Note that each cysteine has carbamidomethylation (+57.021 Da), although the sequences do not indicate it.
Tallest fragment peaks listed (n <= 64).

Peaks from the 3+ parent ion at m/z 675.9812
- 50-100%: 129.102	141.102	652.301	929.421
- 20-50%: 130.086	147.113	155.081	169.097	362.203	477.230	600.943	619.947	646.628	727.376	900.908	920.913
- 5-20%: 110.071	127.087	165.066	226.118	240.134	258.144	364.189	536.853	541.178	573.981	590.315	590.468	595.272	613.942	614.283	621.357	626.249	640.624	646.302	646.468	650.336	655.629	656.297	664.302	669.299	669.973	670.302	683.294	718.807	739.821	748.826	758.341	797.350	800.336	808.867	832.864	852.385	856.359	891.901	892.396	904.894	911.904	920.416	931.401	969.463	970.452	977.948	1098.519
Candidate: APGPSTCQ[+0.9840]KENQHLDSQK (likely) / APGPSTCQKEN[+0.9840]QHLDSQK (unlikely) / APGPSTCQKENQ[+0.9840]HLDSQK (unlikely)
Positional isomers that this scan does not fully resolve.
Source protein: A-kinase anchor protein 4 (AKAP4, Q5JQC9); Organism: Homo sapiens; Measured neutral mass: 2024.922 Da
Fragment annotation (best match): immonium H 110.071, internal-PG-CO 127.087, y1-H2O 129.102, y1-NH3 130.086, a2 141.102, y1 147.113, internal-PG 155.081, b2 169.097, b3 226.118, y2-NH3 258.144, y3 362.203, y6++ 364.189, y4 477.230, y5 590.315, y15+++ 600.943, y16+++ 619.947, y17+++ 652.301, precursor-H2O+++ 669.973, precursor-NH3+++ 670.302, b13++ 718.807, y6 727.376, y12++ 758.341, y13++ 808.867, b15++ 832.864, y14++ 852.385, y15-H2O++ 891.901, y15-NH3++ 892.396, y15++ 900.908, y16-H2O++ 920.416, y16-NH3++ 920.913, y16++ 929.421, b17-H2O++ 931.401, y8 969.463, y17++ 977.948, y9 1098.519

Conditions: The sample material stems from Homo sapiens. Digested with trypsin. MS2 fragmentation method: HCD.